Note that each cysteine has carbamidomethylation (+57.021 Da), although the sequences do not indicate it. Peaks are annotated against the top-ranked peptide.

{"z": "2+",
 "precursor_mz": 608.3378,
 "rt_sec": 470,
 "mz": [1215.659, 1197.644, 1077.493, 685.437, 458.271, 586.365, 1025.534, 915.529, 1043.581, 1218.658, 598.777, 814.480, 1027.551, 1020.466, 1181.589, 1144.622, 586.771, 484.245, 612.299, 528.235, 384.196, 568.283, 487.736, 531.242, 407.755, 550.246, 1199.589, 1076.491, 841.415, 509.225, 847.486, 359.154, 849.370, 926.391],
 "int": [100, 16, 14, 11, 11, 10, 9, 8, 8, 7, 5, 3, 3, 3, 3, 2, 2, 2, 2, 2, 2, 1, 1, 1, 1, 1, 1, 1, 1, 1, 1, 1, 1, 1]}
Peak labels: 458.271 = y4 | 586.365 = y5 +K | 685.437 = y6 +V | 814.480 = y7 +E | 915.529 = y8 +T | 1043.581 = y9 +Q | 1144.622 = y10 +T | 531.242 = b5 | 612.299 = b6-H2O | 359.154 = QTE internal
Match: ATQTEVKPSVR
Est. probability: 0.99
Calculated monoisotopic mass: 1214.6619 Da | Explained intensity: 24% | Cleavages seen: 7 of 10 | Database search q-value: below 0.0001 | Species: Homo sapiens | Residues whose order the peaks leave open: P8-R11

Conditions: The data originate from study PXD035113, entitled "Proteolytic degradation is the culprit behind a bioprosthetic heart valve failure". The specimen is from Homo sapiens. Digested with trypsin. Data acquired on maXis.